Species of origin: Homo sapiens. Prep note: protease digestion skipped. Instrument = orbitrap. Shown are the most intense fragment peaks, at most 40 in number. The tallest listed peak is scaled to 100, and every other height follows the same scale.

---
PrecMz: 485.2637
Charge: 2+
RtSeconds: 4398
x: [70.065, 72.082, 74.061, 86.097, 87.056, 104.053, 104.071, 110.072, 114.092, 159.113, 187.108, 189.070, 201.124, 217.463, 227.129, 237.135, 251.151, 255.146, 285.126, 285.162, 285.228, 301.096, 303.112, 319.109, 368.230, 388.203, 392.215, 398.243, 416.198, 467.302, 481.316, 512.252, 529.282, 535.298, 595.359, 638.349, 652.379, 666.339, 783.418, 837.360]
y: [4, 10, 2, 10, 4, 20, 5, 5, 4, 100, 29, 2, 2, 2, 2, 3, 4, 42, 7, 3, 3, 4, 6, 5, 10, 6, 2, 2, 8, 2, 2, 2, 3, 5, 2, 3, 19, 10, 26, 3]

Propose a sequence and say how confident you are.
SVMGNIIHV 0.99

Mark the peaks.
{"y2 +HV": 255.15, "y3 +I": 368.23, "y4 +I": 481.32, "y5 +N": 595.36, "y6 +G": 652.38, "y7 +M": 783.42, "y7++": 392.22, "b2 +SV": 187.11, "y2-H2O": 237.14, "a2": 159.11, "internal MG": 189.07, "internal IH": 251.15, "internal MGN": 303.11, "internal GNII": 398.24, "internal MGNI": 416.20, "imm. V": 72.08, "imm. L/I": 86.10, "imm. N": 87.06, "imm. M": 104.05, "imm. H": 110.07}